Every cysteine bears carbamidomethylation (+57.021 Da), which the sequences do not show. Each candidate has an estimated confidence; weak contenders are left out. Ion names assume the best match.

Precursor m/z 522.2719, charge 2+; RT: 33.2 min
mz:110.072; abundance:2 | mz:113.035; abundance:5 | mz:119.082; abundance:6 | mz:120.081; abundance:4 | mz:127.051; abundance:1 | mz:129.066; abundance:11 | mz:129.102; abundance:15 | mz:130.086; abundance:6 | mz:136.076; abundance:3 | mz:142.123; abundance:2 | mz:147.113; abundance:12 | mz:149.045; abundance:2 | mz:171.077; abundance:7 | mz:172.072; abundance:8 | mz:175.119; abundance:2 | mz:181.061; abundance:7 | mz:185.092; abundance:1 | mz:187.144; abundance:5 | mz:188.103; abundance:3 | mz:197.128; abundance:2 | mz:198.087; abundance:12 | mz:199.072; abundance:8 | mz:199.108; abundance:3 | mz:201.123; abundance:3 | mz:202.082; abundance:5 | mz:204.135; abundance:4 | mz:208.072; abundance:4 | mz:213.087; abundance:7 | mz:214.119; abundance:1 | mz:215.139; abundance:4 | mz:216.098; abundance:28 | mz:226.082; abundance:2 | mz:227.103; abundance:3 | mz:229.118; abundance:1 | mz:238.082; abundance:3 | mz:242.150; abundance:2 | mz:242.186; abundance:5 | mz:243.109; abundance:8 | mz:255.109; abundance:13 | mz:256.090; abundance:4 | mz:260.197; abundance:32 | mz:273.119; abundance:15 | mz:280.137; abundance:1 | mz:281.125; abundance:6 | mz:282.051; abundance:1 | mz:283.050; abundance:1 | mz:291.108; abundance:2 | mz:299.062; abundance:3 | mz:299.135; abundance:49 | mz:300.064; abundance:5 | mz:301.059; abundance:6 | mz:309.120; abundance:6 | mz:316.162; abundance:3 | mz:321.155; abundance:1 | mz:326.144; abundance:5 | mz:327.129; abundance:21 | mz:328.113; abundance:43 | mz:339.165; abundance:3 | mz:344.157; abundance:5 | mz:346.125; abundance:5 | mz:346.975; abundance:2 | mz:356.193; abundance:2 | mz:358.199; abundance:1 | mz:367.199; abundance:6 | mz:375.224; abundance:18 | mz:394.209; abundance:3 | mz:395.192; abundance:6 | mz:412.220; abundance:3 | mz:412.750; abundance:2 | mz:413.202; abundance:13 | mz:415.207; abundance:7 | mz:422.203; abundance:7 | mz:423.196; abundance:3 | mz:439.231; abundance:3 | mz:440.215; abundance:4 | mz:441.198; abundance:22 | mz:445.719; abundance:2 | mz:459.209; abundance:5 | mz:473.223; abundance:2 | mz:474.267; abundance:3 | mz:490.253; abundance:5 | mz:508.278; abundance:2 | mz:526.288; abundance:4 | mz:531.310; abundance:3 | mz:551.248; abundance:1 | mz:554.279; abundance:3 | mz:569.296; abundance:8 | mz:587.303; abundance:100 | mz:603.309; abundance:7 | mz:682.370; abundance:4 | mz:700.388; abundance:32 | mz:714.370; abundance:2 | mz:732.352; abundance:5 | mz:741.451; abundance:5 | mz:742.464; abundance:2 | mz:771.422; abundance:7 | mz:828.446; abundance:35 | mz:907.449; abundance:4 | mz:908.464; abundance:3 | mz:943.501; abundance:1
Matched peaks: y1 +K (147.113), y2 +L (260.197), y3 +D (375.224), y4 +D (490.253), y5 +P (587.303), y6 +L (700.388), y7 +A (771.422), y8 +G (828.446), b2 +TN (216.098), b3 +G (273.119), b4 +A (344.157), y1-H2O (129.102), y1-NH3 (130.086), y2-H2O (242.186), y3-NH3 (358.199), y4-NH3 (473.223), y5-H2O (569.296), y6-H2O (682.370), b2-H2O (198.087), b2-NH3 (199.072), b3-H2O (255.109), b3-NH3 (256.090), b4-H2O (326.144), b4-NH3 (327.129), b5-H2O (439.231), b5-NH3 (440.215), a2 (188.103), a4 (316.162), internal GA (129.066), internal NG (172.072), internal PD-CO (185.092), internal DL-CO (201.123), internal PD (213.087), internal DL (229.118), internal GAL (242.150), internal NGA (243.109), internal PDD (328.113), internal NGAL (356.193), internal LPDD (441.198)
Top candidate: TNGALPDDLK, probability 99%
PTMs: none
Elemental formula: C44H74N12O17
Calculated mass: 1042.5295 Da
Precursor error: -0.2 ppm
Backbone bonds with an ion: 8 of 9
Taxon: Homo sapiens

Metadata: Sample origin: Homo sapiens. The fragmentation method was HCD.